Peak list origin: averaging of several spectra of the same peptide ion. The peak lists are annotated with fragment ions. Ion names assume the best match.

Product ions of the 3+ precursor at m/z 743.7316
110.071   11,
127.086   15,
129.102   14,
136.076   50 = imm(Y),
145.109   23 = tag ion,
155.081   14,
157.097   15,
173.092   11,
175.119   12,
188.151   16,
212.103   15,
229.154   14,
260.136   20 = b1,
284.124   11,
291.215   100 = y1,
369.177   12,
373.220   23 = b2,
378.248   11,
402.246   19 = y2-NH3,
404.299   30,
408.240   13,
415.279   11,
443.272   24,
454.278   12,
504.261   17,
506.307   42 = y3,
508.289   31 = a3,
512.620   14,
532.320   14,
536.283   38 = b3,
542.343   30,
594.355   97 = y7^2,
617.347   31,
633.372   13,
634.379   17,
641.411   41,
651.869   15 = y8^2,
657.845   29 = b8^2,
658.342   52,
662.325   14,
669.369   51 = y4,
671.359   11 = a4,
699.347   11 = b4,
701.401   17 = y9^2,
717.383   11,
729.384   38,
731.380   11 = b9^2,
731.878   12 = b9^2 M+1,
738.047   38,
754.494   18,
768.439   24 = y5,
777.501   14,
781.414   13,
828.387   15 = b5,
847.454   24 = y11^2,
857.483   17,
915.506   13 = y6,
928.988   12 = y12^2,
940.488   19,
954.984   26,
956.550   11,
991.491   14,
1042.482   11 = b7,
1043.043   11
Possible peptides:
  [+144.1021]-DLYYEVDK[+144.1021]FVYSQK[+144.1021]	99%
Modified residues: an iTRAQ 4-plex tag on the N-terminus, an iTRAQ 4-plex tag on K8 and an iTRAQ 4-plex tag on K14 | Bond coverage: 12 of 13 | Stretches of unproven order: S12-Q13

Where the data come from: The sample originates from Plasmodium falciparum. Fragmentation was done with HCD.